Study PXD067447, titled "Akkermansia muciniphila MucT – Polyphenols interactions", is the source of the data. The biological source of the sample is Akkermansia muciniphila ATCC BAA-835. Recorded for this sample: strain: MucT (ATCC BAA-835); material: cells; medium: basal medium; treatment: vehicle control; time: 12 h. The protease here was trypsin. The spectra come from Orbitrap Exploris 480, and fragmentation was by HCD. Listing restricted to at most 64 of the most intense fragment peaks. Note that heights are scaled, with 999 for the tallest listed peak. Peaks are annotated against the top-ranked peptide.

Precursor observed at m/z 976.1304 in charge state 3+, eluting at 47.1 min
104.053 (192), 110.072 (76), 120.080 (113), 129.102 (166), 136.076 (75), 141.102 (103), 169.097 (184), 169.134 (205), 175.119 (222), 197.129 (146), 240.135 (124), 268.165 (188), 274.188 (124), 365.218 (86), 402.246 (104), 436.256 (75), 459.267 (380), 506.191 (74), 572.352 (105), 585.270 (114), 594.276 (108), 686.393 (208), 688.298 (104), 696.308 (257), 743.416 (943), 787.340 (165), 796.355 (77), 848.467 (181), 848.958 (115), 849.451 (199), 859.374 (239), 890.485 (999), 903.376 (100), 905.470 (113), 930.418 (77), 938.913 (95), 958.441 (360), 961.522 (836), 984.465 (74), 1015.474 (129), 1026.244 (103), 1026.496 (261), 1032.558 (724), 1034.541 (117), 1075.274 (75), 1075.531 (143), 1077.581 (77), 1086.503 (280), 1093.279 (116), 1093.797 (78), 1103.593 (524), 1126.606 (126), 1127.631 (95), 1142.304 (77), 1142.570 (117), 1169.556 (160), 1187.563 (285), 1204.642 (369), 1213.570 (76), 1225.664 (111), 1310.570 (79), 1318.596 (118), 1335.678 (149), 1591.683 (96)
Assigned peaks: {"104.05": "immonium M", "110.07": "immonium H", "120.08": "immonium F", "136.08": "immonium Y", "175.12": "y1", "274.19": "y2", "402.25": "y3", "459.27": "y4", "572.35": "y5", "585.27": "b11-18^2", "594.28": "b11^2", "686.39": "y6", "696.31": "b6", "743.42": "y7", "787.34": "b15-18^2", "859.37": "b7", "890.49": "y8", "903.38": "b17-18^2", "958.44": "b8", "961.52": "y9", "1032.56": "y10", "1086.50": "b10", "1103.59": "y11", "1204.64": "y12", "1318.60": "b12", "1335.68": "y13", "1591.68": "b15"}
Top hit: DWTHGVYVGATMGSEMTAAAFGNIGQVR
Confidence: confident
Modifications: none; Elemental formula: C127H192N36O40S2; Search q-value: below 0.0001; Source protein: Phosphoenolpyruvate carboxykinase [GTP] (pckG, B2URF0); Location: 437-464; Precursor neutral mass: 2925.369 Da